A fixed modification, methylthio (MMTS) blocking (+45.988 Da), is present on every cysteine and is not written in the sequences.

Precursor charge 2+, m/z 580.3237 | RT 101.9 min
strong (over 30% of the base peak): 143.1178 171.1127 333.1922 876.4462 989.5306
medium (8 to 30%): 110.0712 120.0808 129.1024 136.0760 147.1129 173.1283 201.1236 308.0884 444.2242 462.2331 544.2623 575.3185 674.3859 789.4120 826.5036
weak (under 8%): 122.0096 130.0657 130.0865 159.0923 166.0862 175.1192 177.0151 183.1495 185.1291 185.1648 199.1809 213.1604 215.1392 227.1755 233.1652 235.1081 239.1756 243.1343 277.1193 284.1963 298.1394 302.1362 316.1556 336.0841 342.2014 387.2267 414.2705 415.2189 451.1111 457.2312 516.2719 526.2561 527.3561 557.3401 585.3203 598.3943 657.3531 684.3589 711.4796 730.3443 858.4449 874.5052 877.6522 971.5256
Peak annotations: 147.11: y1; 333.19: y2; 462.23: y3; 575.32: y4; 674.39: y5; 789.41: y6; 876.45: y7; 989.53: y8; 171.11: b2; 284.20: b3; 585.32: b6; 129.10: y1-18; 130.09: y1-17; 444.22: y3-18; 971.53: y8-18; 143.12: a2; 173.13: internal-IS-28; 185.16: internal-VL-28; 199.18: internal-II-28; 201.12: internal-IS; 213.16: internal-VL; 215.14: internal-LE-28; 227.18: internal-II; 243.13: internal-LE; 302.14: internal-SDV; 342.20: internal-VLE; 415.22: internal-ISDV; 457.23: internal-DVLE; 159.09: immonium W
First choice: GIISDVLEWK
Posterior probability: 0.99
Explained intensity: 73%; Cleavages seen: 8 of 9; Order not shown by the fragments: G1-I2
Likely co-fragmented peptide: CWDIALGPLK (2+), giving 336.08: b2; 414.27: y4; 451.11: b3; 527.36: y5; 598.39: y6; 711.48: y7; 826.50: y8

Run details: Taxonomy: Rattus norvegicus. Recorded for this sample: strain: BXH6 recombinant inbred; material: liver; genotype: Tuft1 nonsense mutant. Protease for the digest: trypsin. Which instrument and fragmentation? Orbitrap Exploris 480 and HCD.